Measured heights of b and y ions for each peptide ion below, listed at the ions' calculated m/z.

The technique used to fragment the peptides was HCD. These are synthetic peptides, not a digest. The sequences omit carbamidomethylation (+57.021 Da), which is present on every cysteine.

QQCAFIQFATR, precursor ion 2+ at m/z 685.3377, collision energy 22
175.119=0.130 y1
257.124=0.310 b2
276.167=0.200 y2
347.204=0.260 y3
417.155=0.080 b3
488.192=0.050 b4
494.272=0.440 y4
557.279=0.280 y9++
622.331=1.000 y5
635.261=0.060 b5
735.415=0.830 y6
748.345=0.050 b6
876.403=0.020 b7
882.483=0.680 y7
953.520=0.320 y8
1023.472=0.020 b8
1094.509=0.030 b9
1113.551=0.510 y9

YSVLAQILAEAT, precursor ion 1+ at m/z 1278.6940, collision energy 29
191.103=0.020 y2
251.103=0.110 b2
320.145=0.020 y3
350.171=0.430 b3
391.182=0.030 y4
463.255=0.510 b4
504.266=0.070 y5
534.292=0.560 b5
662.351=0.970 b6
745.409=0.050 y7
775.435=1.000 b7
888.519=0.260 b8
959.556=0.230 b9
1088.599=0.130 b10
1159.636=0.050 b11

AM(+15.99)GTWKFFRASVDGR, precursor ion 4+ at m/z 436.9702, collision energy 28
175.119=0.010 y1
219.080=0.060 b2
232.140=0.310 y2
276.101=0.010 b3
347.167=0.090 y3
352.186=0.050 y9+++
377.149=0.030 b4
380.707=0.030 y7++
394.884=0.040 y10+++
446.236=0.020 y4
454.241=0.280 y8++
456.911=0.090 y11+++
490.593=0.060 y12+++
509.600=1.000 y13+++
527.775=0.870 y9++
533.268=0.030 y5
558.612=0.740 y14+++
591.823=0.220 y10++
604.305=0.020 y6
684.862=0.110 y11++
735.386=0.020 y12++
763.897=0.020 y13++

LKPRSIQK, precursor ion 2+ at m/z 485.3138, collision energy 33
147.113=0.150 y1
242.186=0.070 b2
275.171=0.030 y2
364.724=0.120 y6++
428.772=0.080 y7++
695.456=0.030 b6
728.441=1.000 y6
823.515=0.080 b7

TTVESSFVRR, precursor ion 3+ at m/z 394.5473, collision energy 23
203.103=0.100 b2
376.214=0.080 y6++
440.735=0.290 y7++
490.270=1.000 y8++
540.793=0.280 y9++

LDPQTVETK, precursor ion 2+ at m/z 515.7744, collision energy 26
229.118=0.100 b2
248.160=0.050 y2
401.719=1.000 y7++
459.232=0.020 y8++
476.271=0.010 y4
555.277=0.030 b5
577.319=0.070 y5
705.378=0.030 y6
802.430=0.260 y7
917.457=0.020 y8

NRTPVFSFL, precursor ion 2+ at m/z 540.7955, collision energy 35
132.102=0.220 y1
235.130=0.033 b4++
271.151=0.088 b2
279.170=0.505 y2
284.664=0.022 b5++
358.198=0.044 b6++
366.202=0.022 y3
372.199=0.121 b3
401.714=0.088 b7++
568.320=0.791 b5
715.389=0.615 b6
802.421=1.000 b7
949.489=0.253 b8

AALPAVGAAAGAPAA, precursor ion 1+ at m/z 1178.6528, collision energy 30
256.166=0.143 b3
258.145=0.381 y3
329.182=0.397 y4
353.218=0.159 b4
386.203=0.270 y5
424.255=0.524 b5
457.241=0.190 y6
523.324=0.746 b6
528.278=0.206 y7
580.345=0.619 b7
651.382=1.000 b8
656.336=0.127 y9
722.420=0.905 b9
755.405=0.063 y10
793.457=0.508 b10
850.478=0.587 b11
921.515=0.175 b12
923.495=0.413 y12
1018.568=0.079 b13
1089.605=0.048 b14

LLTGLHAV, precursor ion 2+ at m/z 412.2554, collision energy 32
118.086=0.580 y1
189.123=0.250 y2
227.175=0.320 b2
299.171=0.010 y6++
326.182=0.930 y3
328.223=0.020 b3
353.716=0.020 b7++
385.245=0.050 b4
439.266=0.070 y4
496.288=0.210 y5
597.336=1.000 y6
635.388=0.170 b6
706.425=0.070 b7
710.420=0.220 y7

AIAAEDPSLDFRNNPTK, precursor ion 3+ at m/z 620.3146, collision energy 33
147.113=0.040 y1
185.128=0.320 b2
248.160=0.020 y2
256.166=0.130 b3
327.203=0.030 b4
345.213=0.120 y3
438.738=0.030 y7++
459.256=0.010 y4
552.793=0.010 y9++
596.309=0.040 y10++
644.836=1.000 y11++
702.349=0.120 y12++
729.400=0.020 y6
757.865=0.060 b14++
766.871=0.130 y13++
802.389=0.160 y14++
837.908=0.380 y15++
876.469=0.130 y7
991.496=0.090 y8
1104.580=0.030 y9
1191.612=0.050 y10
1288.664=0.130 y11
1403.691=0.020 y12

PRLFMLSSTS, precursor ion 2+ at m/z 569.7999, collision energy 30
104.052=0.100 imm(M)
106.050=0.300 y1
207.098=0.680 y2
254.161=0.100 b2
294.130=0.080 y3
323.181=0.120 b5++
367.245=0.060 b3
379.723=0.210 b6++
381.162=0.050 y4
423.239=0.180 b7++
466.755=0.070 b8++
514.314=0.170 b4
521.273=0.060 y9++
645.354=0.720 b5
758.438=1.000 b6
845.470=0.800 b7
932.502=0.570 b8
1033.550=0.060 b9

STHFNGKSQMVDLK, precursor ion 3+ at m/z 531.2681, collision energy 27
147.113=0.241 y1
189.087=0.069 b2
260.197=1.000 y2
326.146=0.172 b3
375.224=0.034 y3
473.214=0.069 b4
503.273=0.034 y9++
559.756=0.069 b10++
560.295=0.138 y10++
587.257=0.034 b5
605.333=0.103 y5
609.290=0.103 b11++
633.829=0.276 y11++
666.804=0.793 b12++
702.359=0.276 y12++
723.346=0.034 b13++
733.391=0.034 y6
772.374=0.069 b7
820.423=0.138 y7